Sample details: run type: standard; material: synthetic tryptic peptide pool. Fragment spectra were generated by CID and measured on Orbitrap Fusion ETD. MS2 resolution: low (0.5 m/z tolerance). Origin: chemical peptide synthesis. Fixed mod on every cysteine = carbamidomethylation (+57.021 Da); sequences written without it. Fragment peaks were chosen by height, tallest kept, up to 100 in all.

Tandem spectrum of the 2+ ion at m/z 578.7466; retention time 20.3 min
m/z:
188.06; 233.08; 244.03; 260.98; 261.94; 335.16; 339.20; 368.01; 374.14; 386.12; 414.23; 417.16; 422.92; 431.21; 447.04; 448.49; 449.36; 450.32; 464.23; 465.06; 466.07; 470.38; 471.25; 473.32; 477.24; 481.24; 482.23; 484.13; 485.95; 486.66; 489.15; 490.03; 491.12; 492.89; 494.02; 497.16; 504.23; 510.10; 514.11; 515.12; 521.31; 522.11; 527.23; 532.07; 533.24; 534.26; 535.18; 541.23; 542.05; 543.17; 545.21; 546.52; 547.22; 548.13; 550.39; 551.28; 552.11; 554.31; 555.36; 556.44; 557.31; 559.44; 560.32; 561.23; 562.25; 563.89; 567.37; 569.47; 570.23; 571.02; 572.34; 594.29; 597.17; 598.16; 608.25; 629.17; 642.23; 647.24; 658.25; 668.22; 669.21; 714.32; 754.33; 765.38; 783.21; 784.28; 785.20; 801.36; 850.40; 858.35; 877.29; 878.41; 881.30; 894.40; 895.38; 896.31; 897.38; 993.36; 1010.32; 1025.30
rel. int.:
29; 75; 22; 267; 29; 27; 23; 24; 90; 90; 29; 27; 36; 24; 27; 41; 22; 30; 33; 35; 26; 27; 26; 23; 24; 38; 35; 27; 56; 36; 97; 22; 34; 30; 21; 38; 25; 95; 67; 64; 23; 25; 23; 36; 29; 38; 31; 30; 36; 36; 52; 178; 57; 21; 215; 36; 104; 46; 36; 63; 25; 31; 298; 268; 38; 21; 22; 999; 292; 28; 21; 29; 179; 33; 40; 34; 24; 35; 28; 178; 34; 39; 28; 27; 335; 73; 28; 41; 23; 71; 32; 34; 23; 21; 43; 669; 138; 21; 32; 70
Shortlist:
1) MELDASSM[Oxidation]EK 0.99
Precursor mass error: -0.1 ppm
Intensity explained: 52%
Cleavages seen: 8 of 9
Observed mass: 1155.479 Da
Order taken from the database: S7-M8
Explained peaks: a(2) 233.08, b(2) 260.98, b(3) 374.14, b(4) 489.15, b(4) M+1 490.03, y(4) 510.10, b(5) 560.32, p-H2O²⁺ 569.47, y(5) 597.17, y(5) M+1 598.16, b(6)-H2O 629.17, b(6) 647.24, y(6) 668.22, y(6) M+1 669.21, y(7) 783.21, y(7) M+1 784.28, b(8) 881.30, y(8) 896.31, y(8) M+1 897.38, b(9) 1010.32, y(9) 1025.30